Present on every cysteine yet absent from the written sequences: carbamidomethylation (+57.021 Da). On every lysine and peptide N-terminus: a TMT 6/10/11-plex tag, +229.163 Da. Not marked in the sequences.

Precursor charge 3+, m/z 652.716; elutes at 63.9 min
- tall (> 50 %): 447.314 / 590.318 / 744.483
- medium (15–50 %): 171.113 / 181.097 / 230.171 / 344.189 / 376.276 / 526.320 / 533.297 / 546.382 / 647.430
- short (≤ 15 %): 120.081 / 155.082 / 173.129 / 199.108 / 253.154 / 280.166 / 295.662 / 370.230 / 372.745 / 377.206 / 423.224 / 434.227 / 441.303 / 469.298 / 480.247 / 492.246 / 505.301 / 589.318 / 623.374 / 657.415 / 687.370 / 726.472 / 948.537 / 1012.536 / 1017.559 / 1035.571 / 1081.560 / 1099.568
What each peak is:
mz,ion
376.276,y1 +K
447.314,y2 +A
546.382,y3 +V
647.430,y4 +T
744.483,y5 +P
372.745,y5²⁺
377.206,b1 +M[Oxidation]
434.227,b2 +G
533.297,b3 +V
590.318,b4 +G
687.370,b5 +P
1012.536,b8 +PLD
1099.568,b9 +S
726.472,y5-H2O
370.230,b2-CH4SO
469.298,b3-CH4SO
526.320,b4-CH4SO
623.374,b5-CH4SO
948.537,b8-CH4SO
1035.571,b9-CH4SO
1081.560,b9-H2O
505.301,a3
155.082,internal GP
171.113,internal VA
181.097,internal PT-H2O
199.108,internal PT
423.224,internal PPLD
230.171,whole tag
Putative peptide: M[Oxidation]GVGPPLDSIPTVAK
Probability correct: 99%
Calculated mass: 1955.1167 Da | Matched intensity: 85% | Neutral mass: 1955.126 Da

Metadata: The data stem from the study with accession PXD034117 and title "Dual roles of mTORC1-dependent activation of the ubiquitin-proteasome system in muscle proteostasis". organism=Mus musculus. Recorded for this sample: material: skeletal muscle. Protease used: trypsin. The peptides were measured on Q Exactive HF.